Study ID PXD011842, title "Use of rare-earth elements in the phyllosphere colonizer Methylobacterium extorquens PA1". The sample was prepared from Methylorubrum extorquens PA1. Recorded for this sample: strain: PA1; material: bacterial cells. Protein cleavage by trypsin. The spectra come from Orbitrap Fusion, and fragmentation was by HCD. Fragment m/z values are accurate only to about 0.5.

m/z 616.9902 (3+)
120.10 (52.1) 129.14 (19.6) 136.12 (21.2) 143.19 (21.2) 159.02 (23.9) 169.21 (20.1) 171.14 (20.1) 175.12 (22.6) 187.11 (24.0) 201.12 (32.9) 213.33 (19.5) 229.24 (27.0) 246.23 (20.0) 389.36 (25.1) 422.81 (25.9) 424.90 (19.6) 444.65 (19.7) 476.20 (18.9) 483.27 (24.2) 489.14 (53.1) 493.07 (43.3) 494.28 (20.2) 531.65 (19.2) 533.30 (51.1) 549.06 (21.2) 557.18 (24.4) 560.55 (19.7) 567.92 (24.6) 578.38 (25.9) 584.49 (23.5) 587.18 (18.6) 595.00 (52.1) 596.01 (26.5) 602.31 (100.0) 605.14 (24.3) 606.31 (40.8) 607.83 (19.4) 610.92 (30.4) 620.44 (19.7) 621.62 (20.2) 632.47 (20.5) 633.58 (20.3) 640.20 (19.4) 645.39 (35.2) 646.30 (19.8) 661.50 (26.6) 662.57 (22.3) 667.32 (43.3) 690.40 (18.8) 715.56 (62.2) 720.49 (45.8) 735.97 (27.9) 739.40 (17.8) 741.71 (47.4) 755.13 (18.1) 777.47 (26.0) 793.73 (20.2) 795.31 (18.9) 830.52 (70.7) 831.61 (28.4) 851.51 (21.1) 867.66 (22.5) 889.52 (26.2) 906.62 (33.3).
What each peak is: {"y(1) +R": 175.12, "y(2) +A": 246.23, "y(4) +NE": 489.14, "y(5) +L": 602.31, "y(6) +L": 715.56, "y(7) +D": 830.52, "b(5)": 493.07, "b(6) +L": 606.31, "b(7) +N": 720.49, "b(8) +G": 777.47, "b(8) 2+": 389.36, "b(9) +E": 906.62, "b(11) 2+ +LD": 567.92, "b(5)-NH3": 476.20, "y(7) 13C": 831.61}
Best candidate: HLANGLNGELDLLNEAR 99%
Mods: none; Formula: C78H129N25O27; Error: -0.1 ppm; Intensity explained: 33%; Bond coverage: 11 of 16; Stretches of unproven order: H1-G5, N14-E15